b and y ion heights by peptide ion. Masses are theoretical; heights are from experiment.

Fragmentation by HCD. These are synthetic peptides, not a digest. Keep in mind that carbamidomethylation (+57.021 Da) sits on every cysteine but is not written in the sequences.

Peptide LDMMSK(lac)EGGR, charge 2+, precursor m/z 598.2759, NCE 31
{175.119, 202} <y1>
{229.118, 460} <b2>
{232.140, 59} <y2>
{289.162, 278} <y3>
{309.664, 23} <y5++>
{353.180, 49} <y6++>
{360.159, 194} <b3>
{418.204, 207} <y4>
{418.700, 63} <y7++>
{484.220, 32} <y8++>
{541.734, 4} <y9++>
{578.231, 5} <b5>
{618.321, 172} <y5>
{705.353, 999} <y6>
{778.347, 5} <b6>
{836.393, 460} <y7>
{967.434, 367} <y8>
{1082.460, 189} <y9>

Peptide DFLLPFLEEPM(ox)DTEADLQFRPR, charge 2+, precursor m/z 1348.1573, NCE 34
{175.119, 214} <y1>
{263.103, 999} <b2>
{272.172, 138} <y2>
{376.187, 978} <b3>
{489.271, 100} <b4>
{586.324, 97} <b5>
{703.400, 84} <y5>
{816.484, 721} <y6>
{1002.548, 127} <y8>
{1104.561, 109} <b9>
{1232.638, 543} <y10>
{1347.665, 104} <y11>
{1348.649, 417} <b11>

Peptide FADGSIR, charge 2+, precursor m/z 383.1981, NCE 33
{175.119, 999} <y1>
{219.113, 15} <b2>
{288.203, 238} <y2>
{375.235, 79} <y3>
{432.257, 88} <y4>
{547.283, 65} <y5>
{618.321, 36} <y6>

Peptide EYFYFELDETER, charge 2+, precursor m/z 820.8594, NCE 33
{175.119, 229} <y1>
{293.113, 481} <b2>
{304.162, 31} <y2>
{405.209, 106} <y3>
{440.182, 184} <b3>
{534.252, 249} <y4>
{649.279, 207} <y5>
{762.363, 385} <y6>
{891.405, 536} <y7>
{1038.474, 999} <y8>
{1201.537, 572} <y9>
{1348.606, 322} <y10>

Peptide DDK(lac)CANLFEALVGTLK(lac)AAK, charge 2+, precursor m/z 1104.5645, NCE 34
{147.113, 146} <y1>
{218.150, 303} <y2>
{231.061, 45} <b2>
{289.187, 406} <y3>
{431.177, 999} <b3>
{489.303, 541} <y4>
{602.387, 274} <y5>
{703.435, 166} <y6>
{760.456, 976} <y7>
{859.525, 420} <y8>
{972.609, 309} <y9>
{1043.646, 341} <y10>
{1172.688, 373} <y11>
{1319.757, 493} <y12>
{1432.841, 125} <y13>
{1546.884, 126} <y14>
{1617.921, 72} <y15>

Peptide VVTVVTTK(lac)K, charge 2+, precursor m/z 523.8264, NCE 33
{147.113, 69} <y1>
{199.144, 411} <b2>
{300.192, 231} <b3>
{347.229, 219} <y2>
{399.260, 38} <b4>
{448.277, 211} <y3>
{474.292, 35} <y8++>
{549.324, 410} <y4>
{648.393, 630} <y5>
{747.461, 215} <y6>
{848.509, 999} <y7>
{947.577, 71} <y8>

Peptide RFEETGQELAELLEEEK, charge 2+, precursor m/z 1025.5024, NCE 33
{147.113, 579} <y1>
{276.155, 745} <y2>
{405.198, 480} <y3>
{433.219, 219} <b3>
{489.220, 254} <b8++>
{534.241, 714} <y4>
{545.762, 307} <b9++>
{562.262, 229} <b4>
{581.280, 384} <b10++>
{645.802, 388} <b11++>
{647.325, 429} <y5>
{663.310, 125} <b5>
{702.344, 72} <b12++>
{720.331, 50} <b6>
{760.409, 285} <y6>
{848.390, 238} <b7>
{889.451, 115} <y7>
{960.488, 106} <y8>
{977.432, 800} <b8>
{1090.516, 376} <b9>
{1161.553, 412} <b10>
{1290.596, 999} <b11>
{1403.680, 388} <b12>
{1488.743, 133} <y13>
{1516.764, 274} <b13>
{1617.785, 84} <y14>
{1645.807, 159} <b14>

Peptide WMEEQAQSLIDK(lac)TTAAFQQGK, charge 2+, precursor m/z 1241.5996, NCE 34
{147.113, 399} <y1>
{204.134, 245} <y2>
{318.127, 552} <b2>
{332.193, 600} <y3>
{447.170, 467} <b3>
{460.251, 461} <y4>
{607.320, 999} <y5>
{678.357, 829} <y6>
{749.394, 340} <y7>
{850.442, 517} <y8>
{951.489, 466} <y9>
{1151.605, 302} <y10>
{1266.632, 427} <y11>
{1379.717, 316} <y12>

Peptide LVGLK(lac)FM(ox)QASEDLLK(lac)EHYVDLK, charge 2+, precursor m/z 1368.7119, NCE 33
{147.113, 374} <y1>
{213.160, 392} <b2>
{260.197, 575} <y2>
{270.181, 999} <b3>
{375.224, 263} <y3>
{474.292, 350} <y4>
{583.381, 201} <b5>
{637.356, 355} <y5>
{774.414, 490} <y6>
{1103.573, 452} <y8>
{1660.843, 308} <y13>

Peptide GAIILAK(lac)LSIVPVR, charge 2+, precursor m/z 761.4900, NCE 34
{129.066, 22} <b2>
{175.119, 222} <y1>
{242.150, 660} <b3>
{355.234, 347} <b4>
{371.240, 715} <y3>
{468.318, 95} <b5>
{470.309, 484} <y4>
{539.355, 101} <b6>
{583.393, 182} <y5>
{670.425, 650} <y6>
{739.471, 131} <b7>
{783.509, 606} <y7>
{852.555, 37} <b8>
{983.625, 537} <y8>
{1054.662, 999} <y9>
{1167.746, 767} <y10>
{1280.830, 203} <y11>

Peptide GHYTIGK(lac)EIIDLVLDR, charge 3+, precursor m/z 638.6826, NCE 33
{175.119, 330} <y1>
{195.088, 119} <b2>
{290.146, 114} <y2>
{358.151, 143} <b3>
{403.230, 246} <y3>
{415.214, 103} <b7++>
{459.199, 154} <b4>
{479.735, 100} <b8++>
{502.298, 404} <y4>
{536.277, 32} <b9++>
{572.283, 154} <b5>
{615.382, 527} <y5>
{629.304, 107} <b6>
{650.333, 18} <b11++>
{730.409, 999} <y6>
{829.420, 241} <b7>
{843.493, 700} <y7>
{956.578, 201} <y8>
{958.463, 628} <b8>
{1071.547, 218} <b9>
{1085.620, 106} <y9>
{1299.658, 44} <b11>
{1412.742, 16} <b12>

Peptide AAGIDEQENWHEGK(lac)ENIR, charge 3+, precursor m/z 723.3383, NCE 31
{143.081, 213} <b2>
{175.119, 999} <y1>
{200.103, 261} <b3>
{313.187, 75} <b4>
{677.829, 43} <y10++>
{742.350, 15} <y11++>
{788.426, 151} <y6>
{917.469, 51} <y7>
{928.401, 383} <b9>
{928.414, 383} <y14++>
{1013.467, 88} <y16++>
{1054.528, 149} <y8>
{1240.607, 21} <y9>

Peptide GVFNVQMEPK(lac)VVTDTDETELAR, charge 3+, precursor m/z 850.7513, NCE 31
{157.097, 155} <b2>
{175.119, 366} <y1>
{246.156, 141} <y2>
{304.166, 70} <b3>
{359.240, 189} <y3>
{418.208, 152} <b4>
{488.283, 83} <y4>
{517.277, 177} <b5>
{525.241, 14} <y9++>
{575.765, 12} <y10++>
{589.330, 284} <y5>
{601.797, 28} <b10++>
{625.299, 26} <y11++>
{645.336, 48} <b6>
{651.332, 21} <b11++>
{700.866, 5} <b12++>
{718.373, 312} <y6>
{774.891, 27} <y13++>
{776.376, 62} <b7>
{823.418, 312} <y14++>
{833.400, 304} <y7>
{859.427, 5} <b15++>
{905.419, 208} <b8>
{934.448, 409} <y8>
{1002.471, 61} <b9>
{1049.475, 403} <y9>
{1096.507, 2} <b19++>
{1124.044, 2} <y19++>
{1150.522, 999} <y10>
{1202.587, 104} <b10>
{1249.591, 622} <y11>
{1301.656, 90} <b11>
{1348.659, 172} <y12>
{1400.724, 15} <b12>
{1548.775, 4} <y13>
{1645.828, 27} <y14>

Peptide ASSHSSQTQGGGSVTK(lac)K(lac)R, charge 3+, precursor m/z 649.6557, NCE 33
{159.076, 30} <b2>
{175.119, 117} <y1>
{288.179, 20} <y3++>
{338.703, 110} <y4++>
{343.149, 28} <b7++>
{375.235, 184} <y2>
{383.167, 76} <b4>
{388.237, 53} <y5++>
{393.672, 65} <b8++>
{457.702, 35} <b9++>
{460.264, 10} <y7++>
{470.199, 86} <b5>
{486.212, 52} <b10++>
{488.775, 14} <y8++>
{514.723, 9} <b11++>
{517.285, 12} <y9++>
{557.231, 49} <b6>
{575.351, 270} <y3>
{586.750, 15} <b13++>
{676.399, 999} <y4>
{685.290, 207} <b7>
{775.467, 310} <y5>
{786.338, 109} <b8>
{851.429, 11} <y15++>
{862.499, 157} <y6>
{914.396, 93} <b9>
{919.521, 196} <y7>
{971.418, 39} <b10>
{976.542, 241} <y8>
{1028.439, 26} <b11>
{1033.564, 876} <y9>
{1085.461, 44} <b12>
{1161.622, 57} <y10>
{1172.493, 28} <b13>
{1271.561, 11} <b14>